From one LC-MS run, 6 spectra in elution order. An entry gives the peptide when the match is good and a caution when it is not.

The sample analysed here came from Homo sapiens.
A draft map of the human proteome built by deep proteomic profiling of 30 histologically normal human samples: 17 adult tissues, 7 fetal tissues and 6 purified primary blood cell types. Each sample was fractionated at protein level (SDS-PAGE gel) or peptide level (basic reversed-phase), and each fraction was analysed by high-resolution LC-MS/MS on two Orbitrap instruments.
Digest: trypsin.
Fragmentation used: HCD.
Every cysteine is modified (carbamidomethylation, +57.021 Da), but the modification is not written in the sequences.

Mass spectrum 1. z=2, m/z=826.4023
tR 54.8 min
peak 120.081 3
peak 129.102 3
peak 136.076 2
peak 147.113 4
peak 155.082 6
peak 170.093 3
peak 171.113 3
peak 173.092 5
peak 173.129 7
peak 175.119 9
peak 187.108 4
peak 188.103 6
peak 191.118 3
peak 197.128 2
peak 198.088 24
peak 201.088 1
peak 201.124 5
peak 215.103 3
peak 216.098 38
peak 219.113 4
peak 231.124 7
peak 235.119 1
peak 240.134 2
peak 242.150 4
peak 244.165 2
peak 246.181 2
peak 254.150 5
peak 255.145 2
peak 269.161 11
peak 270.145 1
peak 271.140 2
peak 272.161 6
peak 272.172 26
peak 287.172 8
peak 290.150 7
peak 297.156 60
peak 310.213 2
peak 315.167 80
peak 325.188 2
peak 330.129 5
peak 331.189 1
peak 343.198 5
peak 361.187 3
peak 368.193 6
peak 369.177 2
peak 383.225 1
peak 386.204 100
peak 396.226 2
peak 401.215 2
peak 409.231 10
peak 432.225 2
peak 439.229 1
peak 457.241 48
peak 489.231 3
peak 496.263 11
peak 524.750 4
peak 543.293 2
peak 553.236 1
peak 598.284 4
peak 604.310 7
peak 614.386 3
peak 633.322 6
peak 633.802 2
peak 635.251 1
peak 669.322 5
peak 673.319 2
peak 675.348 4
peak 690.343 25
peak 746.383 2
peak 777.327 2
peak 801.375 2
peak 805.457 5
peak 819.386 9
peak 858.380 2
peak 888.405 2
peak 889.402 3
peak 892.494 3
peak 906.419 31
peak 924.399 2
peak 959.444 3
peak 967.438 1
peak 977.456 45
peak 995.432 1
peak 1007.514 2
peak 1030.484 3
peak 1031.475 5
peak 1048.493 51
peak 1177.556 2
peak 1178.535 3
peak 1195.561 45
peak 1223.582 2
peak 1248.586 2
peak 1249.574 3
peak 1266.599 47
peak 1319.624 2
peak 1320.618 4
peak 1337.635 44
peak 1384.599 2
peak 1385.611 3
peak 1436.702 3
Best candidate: [Carbamyl]-ATVAAFAASEGHSHPR
ID confidence: 99%
PTMs: carbamylation on the N-terminus
Chemical formula: C70H106N24O23
Mass error: +2.3 ppm
Fragment assignments: 175.119 y1+ +R, 272.172 y2+ +P, 409.231 y3+ +H, 496.263 y4+ +S, 633.322 y5+ +H, 690.343 y6+ +G, 819.386 y7+ +E, 906.419 y8+ +S, 977.456 y9+ +A, 489.231 y9++, 1048.493 y10+ +A, 524.750 y10++, 1195.561 y11+ +F, 598.284 y11++, 1266.599 y12+ +A, 633.802 y12++, 1337.635 y13+ +A, 669.322 y13++, 1436.702 y14+ +V, 216.098 b2+ +[Carbamyl]-AT, 315.167 b3+ +V, 386.204 b4+ +A, 457.241 b5+ +A, 604.310 b6+ +F, 675.348 b7+ +A, 746.383 b8+ +A, 255.145 y2-NH3+, 673.319 y6-NH3+, 801.375 y7-H2O+, 888.405 y8-H2O+, 959.444 y9-H2O+, 1030.484 y10-H2O+, 1031.475 y10-NH3+, 1177.556 y11-H2O+, 1178.535 y11-NH3+, 1248.586 y12-H2O+, 1249.574 y12-NH3+, 1319.624 y13-H2O+, 1320.618 y13-NH3+, 198.088 b2-H2O+, 297.156 b3-H2O+, 368.193 b4-H2O+, 439.229 b5-H2O+, 188.103 a2+, 287.172 a3+, 171.113 internal VA, 173.129 internal TV-CO, 191.118 internal AF-CO, 201.124 internal TV, 219.113 internal AF, 235.119 internal HP, 242.150 internal VAA, 254.150 internal TVA-H2O, 272.161 internal TVA, 290.150 internal AAF, 343.198 internal TVAA, 361.187 internal AAFA, 120.081 imm F

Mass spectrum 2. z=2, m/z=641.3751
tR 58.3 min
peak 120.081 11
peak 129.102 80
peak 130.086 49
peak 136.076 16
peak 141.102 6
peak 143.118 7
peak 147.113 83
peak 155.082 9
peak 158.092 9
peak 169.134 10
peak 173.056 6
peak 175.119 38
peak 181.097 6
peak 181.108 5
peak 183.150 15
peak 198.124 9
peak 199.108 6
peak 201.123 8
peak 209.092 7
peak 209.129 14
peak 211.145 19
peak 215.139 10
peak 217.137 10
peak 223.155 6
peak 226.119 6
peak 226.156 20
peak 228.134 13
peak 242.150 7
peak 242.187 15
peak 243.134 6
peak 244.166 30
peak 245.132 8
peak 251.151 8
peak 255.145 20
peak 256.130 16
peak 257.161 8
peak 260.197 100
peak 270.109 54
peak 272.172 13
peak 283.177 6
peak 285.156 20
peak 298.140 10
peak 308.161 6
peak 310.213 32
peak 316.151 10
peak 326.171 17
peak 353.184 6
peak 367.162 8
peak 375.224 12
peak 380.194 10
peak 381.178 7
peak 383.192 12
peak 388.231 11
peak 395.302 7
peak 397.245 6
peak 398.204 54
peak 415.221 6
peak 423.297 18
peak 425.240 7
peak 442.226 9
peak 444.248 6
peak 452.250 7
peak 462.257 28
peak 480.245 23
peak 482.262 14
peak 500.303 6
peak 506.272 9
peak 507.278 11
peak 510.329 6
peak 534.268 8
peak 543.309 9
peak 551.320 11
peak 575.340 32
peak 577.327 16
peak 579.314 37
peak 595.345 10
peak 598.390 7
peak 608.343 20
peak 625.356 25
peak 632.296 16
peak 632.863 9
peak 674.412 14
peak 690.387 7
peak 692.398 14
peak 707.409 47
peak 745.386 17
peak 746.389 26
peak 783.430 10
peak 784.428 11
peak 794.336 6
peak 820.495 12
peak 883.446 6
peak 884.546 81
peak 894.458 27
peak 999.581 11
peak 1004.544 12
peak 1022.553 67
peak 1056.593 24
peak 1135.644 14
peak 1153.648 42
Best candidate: KPGDPLVISDIK
ID confidence: 99%
PTMs: none
Chemical formula: C58H100N14O18
Mass error: +1.3 ppm
Fragment assignments: 147.113 y1+ +K, 260.197 y2+ +I, 375.224 y3+ +D, 462.257 y4+ +S, 575.340 y5+ +I, 674.412 y6+ +V, 884.546 y8+ +PL, 999.581 y9+ +D, 1056.593 y10+ +G, 1153.648 y11+ +P, 577.327 y11++, 226.156 b2+ +KP, 283.177 b3+ +G, 398.204 b4+ +D, 608.343 b6+ +PL, 707.409 b7+ +V, 820.495 b8+ +I, 1022.553 b10+ +SD, 1135.644 b11+ +I, 129.102 y1-H2O+, 130.086 y1-NH3+, 242.187 y2-H2O+, 444.248 y4-H2O+, 209.129 b2-NH3+, 380.194 b4-H2O+, 381.178 b4-NH3+, 690.387 b7-NH3+, 1004.544 b10-H2O+, 632.863 prec-NH3++, 155.082 internal PG, 173.056 internal GD, 183.150 internal PL-CO, 201.123 internal IS, 211.145 internal PL, 270.109 internal PGD, 298.140 internal ISD-H2O, 310.213 internal PLV, 316.151 internal ISD, 326.171 internal DPL, 367.162 internal PGDP, 383.192 internal GDPL, 415.221 internal VISD, 423.297 internal PLVI, 425.240 internal DPLV, 480.245 internal PGDPL, 510.329 internal PLVIS, 579.314 internal PGDPLV, 625.356 internal PLVISD

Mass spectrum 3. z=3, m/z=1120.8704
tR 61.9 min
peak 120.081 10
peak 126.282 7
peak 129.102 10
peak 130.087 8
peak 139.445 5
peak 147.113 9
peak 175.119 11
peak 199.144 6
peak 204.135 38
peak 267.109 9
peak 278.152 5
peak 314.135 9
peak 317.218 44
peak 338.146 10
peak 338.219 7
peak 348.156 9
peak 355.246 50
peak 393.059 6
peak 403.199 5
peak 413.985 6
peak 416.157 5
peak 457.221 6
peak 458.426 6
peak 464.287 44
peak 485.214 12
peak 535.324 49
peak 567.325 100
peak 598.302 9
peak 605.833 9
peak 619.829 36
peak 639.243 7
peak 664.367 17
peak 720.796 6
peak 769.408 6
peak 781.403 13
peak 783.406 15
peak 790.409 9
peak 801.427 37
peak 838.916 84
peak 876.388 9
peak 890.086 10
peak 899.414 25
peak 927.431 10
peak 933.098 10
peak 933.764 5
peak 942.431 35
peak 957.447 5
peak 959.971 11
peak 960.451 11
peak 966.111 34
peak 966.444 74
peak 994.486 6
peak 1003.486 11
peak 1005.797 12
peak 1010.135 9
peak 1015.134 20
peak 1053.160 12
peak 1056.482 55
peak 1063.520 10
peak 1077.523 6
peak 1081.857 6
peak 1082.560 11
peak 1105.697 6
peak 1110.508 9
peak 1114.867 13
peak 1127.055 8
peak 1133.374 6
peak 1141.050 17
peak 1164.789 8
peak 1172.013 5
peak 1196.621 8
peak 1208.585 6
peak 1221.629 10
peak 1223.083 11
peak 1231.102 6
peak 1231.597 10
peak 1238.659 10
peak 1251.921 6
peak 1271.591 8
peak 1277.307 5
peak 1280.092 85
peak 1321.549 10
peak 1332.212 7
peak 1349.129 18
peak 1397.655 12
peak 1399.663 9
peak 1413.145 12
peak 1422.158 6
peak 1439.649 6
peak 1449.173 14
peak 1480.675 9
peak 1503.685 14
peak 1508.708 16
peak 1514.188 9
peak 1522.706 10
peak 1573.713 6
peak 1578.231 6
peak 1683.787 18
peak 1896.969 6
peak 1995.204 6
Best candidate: VVRPDSELGERPPEDNQSFQYDHEAFLGK picked at isotope +1
ID confidence: 90%
PTMs: none
Chemical formula: C147H219N41O50
Fragment assignments: 147.113 y1+ +K, 204.135 y2+ +G, 317.218 y3+ +L, 464.287 y4+ +F, 535.324 y5+ +A, 664.367 y6+ +E, 801.427 y7+ +H, 1683.787 y14+, 199.144 b2+ +VV, 355.246 b3+ +R, 567.325 b5+ +PD, 783.406 b7+ +SE, 1238.659 b11+, 619.829 b11++, 781.403 b14++ +PPE, 838.916 b15++ +D, 959.971 b17++ +NQ, 1003.486 b18++ +S, 1141.050 b20++ +FQ, 1280.092 b22++ +YD, 1413.145 b24++ +HE, 129.102 y1-H2O+, 130.087 y1-NH3+, 338.219 b3-NH3+, 1221.629 b11-NH3+, 994.486 b18-H2O++, 1271.591 b22-NH3++, 1439.649 b25-H2O++, 1114.867 prec-NH3+++, 267.109 internal HE, 338.146 internal HEA, 348.156 internal EAF, 416.157 internal YDH, 485.214 internal HEAF, 120.081 imm F

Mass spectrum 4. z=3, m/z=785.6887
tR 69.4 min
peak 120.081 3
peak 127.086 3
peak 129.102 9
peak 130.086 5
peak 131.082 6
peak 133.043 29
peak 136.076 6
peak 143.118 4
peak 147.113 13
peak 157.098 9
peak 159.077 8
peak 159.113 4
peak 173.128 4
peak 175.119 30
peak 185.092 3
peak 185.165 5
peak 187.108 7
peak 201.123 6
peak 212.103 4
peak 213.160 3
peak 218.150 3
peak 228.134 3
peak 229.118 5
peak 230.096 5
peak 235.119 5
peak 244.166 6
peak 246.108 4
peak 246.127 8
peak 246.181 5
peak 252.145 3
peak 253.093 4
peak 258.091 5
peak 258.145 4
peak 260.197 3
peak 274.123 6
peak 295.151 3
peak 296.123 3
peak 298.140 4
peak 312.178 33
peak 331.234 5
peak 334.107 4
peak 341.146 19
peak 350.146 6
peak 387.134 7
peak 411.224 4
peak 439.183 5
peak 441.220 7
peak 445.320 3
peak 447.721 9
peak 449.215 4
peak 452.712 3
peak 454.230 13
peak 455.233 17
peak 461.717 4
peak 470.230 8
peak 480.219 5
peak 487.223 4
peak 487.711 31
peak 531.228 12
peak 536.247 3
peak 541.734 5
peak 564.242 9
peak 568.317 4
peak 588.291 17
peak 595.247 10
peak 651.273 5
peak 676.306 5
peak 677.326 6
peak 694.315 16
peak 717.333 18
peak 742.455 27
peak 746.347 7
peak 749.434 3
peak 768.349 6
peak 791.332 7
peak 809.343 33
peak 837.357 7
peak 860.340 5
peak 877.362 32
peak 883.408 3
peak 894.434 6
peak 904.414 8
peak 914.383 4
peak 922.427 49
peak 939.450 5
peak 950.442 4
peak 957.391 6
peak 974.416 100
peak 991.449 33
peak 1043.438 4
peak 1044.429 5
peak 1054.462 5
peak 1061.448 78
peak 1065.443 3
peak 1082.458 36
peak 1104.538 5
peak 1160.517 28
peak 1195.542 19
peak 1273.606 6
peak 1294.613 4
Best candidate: SASPHDVDLCLVSPCEFEHR
ID confidence: 99%
PTMs: only the fixed ones
Chemical formula: C99H151N29O34S2
Mass error: +1.0 ppm
Fragment assignments: 175.119 y1+ +R, 312.178 y2+ +H, 441.220 y3+ +E, 588.291 y4+ +F, 717.333 y5+ +E, 877.362 y6+ +C, 439.183 y6++, 974.416 y7+ +P, 487.711 y7++, 1061.448 y8+ +S, 531.228 y8++, 1160.517 y9+ +V, 1273.606 y10+ +L, 159.077 b2+ +SA, 246.108 b3+ +S, 480.219 b5+ +PH, 595.247 b6+ +D, 694.315 b7+ +V, 809.343 b8+ +D, 922.427 b9+ +L, 461.717 b9++, 1082.458 b10+ +C, 541.734 b10++, 1195.542 b11+ +L, 1294.613 b12+ +V, 295.151 y2-NH3+, 860.340 y6-NH3+, 957.391 y7-NH3+, 1043.438 y8-H2O+, 1044.429 y8-NH3+, 676.306 b7-H2O+, 791.332 b8-H2O+, 904.414 b9-H2O+, 452.712 b9-H2O++, 131.082 a2+, 894.434 a9+, 1054.462 a10+, 157.098 internal SP-CO, 159.113 internal VS-CO, 185.092 internal SP, 185.165 internal LV-CO, 187.108 internal VS, 201.123 internal DL-CO, 213.160 internal LV, 229.118 internal DL, 230.096 internal PC-CO, 235.119 internal PH, 246.127 internal LC-CO, 253.093 internal HD, 258.091 internal PC, 274.123 internal LC, 350.146 internal PHD, 387.134 internal PCE, 449.215 internal PHDV, 564.242 internal PHDVD, 677.326 internal PHDVDL, 120.081 imm F, 133.043 imm C(cam)

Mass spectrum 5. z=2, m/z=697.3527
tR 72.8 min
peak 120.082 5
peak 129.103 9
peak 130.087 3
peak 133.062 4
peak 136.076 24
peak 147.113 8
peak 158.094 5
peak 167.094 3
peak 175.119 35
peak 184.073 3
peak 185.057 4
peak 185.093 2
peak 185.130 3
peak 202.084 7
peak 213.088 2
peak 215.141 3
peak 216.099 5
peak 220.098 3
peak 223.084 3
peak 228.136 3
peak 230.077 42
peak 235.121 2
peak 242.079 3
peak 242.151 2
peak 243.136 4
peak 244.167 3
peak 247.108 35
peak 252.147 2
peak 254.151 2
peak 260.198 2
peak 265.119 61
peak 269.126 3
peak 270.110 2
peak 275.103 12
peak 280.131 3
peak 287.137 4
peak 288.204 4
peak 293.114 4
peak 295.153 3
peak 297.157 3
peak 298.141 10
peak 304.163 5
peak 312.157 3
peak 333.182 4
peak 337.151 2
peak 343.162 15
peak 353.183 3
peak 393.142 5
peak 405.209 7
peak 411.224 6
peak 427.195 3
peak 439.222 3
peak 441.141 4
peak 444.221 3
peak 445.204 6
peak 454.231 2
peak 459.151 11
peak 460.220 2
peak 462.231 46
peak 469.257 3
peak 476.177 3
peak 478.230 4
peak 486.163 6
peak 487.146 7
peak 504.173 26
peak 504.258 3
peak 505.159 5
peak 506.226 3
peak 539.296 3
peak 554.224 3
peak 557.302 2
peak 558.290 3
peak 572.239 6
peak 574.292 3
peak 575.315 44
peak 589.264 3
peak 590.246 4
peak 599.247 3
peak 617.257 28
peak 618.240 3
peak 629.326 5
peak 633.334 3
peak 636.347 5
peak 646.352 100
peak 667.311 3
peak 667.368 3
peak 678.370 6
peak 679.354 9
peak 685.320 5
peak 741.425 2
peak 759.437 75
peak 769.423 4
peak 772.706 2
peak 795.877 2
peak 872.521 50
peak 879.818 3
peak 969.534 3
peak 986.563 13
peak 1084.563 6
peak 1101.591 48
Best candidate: EYN[Deamidated]NLLALGTER
ID confidence: 99%
PTMs: deamidation on N3
Chemical formula: C60H96N16O22
Mass error: +1.7 ppm
Fragment assignments: 175.119 y1+ +R, 304.163 y2+ +E, 405.209 y3+ +T, 462.231 y4+ +G, 575.315 y5+ +L, 646.352 y6+ +A, 759.437 y7+ +L, 872.521 y8+ +L, 986.563 y9+ +N, 1101.591 y10+ +N[Deamidated], 293.114 b2+ +EY, 158.094 y1-NH3+, 287.137 y2-NH3+, 444.221 y4-H2O+, 445.204 y4-NH3+, 557.302 y5-H2O+, 558.290 y5-NH3+, 629.326 y6-NH3+, 741.425 y7-H2O+, 969.534 y9-NH3+, 1084.563 y10-NH3+, 275.103 b2-H2O+, 504.173 b4-H2O+, 505.159 b4-NH3+, 617.257 b5-H2O+, 618.240 b5-NH3+, 265.119 a2+, 185.130 internal LA, 202.084 internal N[Deamidated]N-CO, 228.136 internal NL, 230.077 internal N[Deamidated]N, 242.151 internal ALG, 343.162 internal N[Deamidated]NL, 393.142 internal YN[Deamidated]N, 506.226 internal YN[Deamidated]NL, 136.076 imm Y

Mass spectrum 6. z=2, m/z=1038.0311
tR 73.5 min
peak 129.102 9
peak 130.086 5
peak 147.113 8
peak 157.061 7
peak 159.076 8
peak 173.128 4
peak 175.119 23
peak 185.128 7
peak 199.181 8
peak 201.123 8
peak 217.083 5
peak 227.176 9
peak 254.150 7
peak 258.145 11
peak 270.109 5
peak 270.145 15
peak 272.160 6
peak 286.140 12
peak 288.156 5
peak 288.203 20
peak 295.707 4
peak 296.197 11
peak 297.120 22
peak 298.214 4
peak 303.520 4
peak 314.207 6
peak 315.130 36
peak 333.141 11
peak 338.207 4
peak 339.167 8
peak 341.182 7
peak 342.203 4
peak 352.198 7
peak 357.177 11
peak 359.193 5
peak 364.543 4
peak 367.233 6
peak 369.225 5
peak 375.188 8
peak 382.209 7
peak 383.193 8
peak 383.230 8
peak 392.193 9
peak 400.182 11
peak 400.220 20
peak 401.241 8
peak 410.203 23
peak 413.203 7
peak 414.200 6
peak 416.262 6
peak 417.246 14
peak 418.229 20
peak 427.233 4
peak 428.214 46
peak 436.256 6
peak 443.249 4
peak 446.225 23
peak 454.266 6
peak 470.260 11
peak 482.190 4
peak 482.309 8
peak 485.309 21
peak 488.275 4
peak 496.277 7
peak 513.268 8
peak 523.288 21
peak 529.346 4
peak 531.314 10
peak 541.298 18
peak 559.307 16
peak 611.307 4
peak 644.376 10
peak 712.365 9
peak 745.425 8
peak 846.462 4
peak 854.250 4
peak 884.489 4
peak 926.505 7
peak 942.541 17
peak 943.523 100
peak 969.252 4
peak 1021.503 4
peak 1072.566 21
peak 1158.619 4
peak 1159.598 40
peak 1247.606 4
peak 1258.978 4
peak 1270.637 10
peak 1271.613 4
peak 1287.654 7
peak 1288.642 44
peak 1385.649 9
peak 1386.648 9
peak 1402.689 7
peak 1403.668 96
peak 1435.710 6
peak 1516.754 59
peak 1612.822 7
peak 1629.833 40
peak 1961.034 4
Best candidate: ASSSILIDESEPTTN[Deamidated]IQIR
ID confidence: 80%
Other contenders: ASSSILIDESEPTTNIQ[Deamidated]IR (20%)
The site of the modification is ambiguous.
Fragment assignments for the leading candidate: 175.119 y1+ +R, 288.203 y2+ +I, 416.262 y3+ +Q, 529.346 y4+ +I, 644.376 y5+ +N[Deamidated], 745.425 y6+ +T, 846.462 y7+ +T, 943.523 y8+ +P, 1072.566 y9+ +E, 1159.598 y10+ +S, 1288.642 y11+ +E, 1403.668 y12+ +D, 1516.754 y13+ +I, 1629.833 y14+ +L, 159.076 b2+ +AS, 333.141 b4+ +SS, 446.225 b5+ +I, 559.307 b6+ +L, 926.505 y8-NH3+, 1270.637 y11-H2O+, 1271.613 y11-NH3+, 1385.649 y12-H2O+, 1386.648 y12-NH3+, 1612.822 y14-NH3+, 315.130 b4-H2O+, 428.214 b5-H2O+, 541.298 b6-H2O+, 418.229 a5+, 531.314 a6+, 173.128 internal SI-CO, 199.181 internal IL-CO, 201.123 internal SI, 217.083 internal ES, 227.176 internal IL, 270.145 internal SSI-H2O, 288.156 internal SSI, 296.197 internal SIL-H2O, 314.207 internal SIL, 342.203 internal LID, 357.177 internal N[Deamidated]IQ, 375.188 internal SSSI, 401.241 internal SSIL, 470.260 internal N[Deamidated]IQI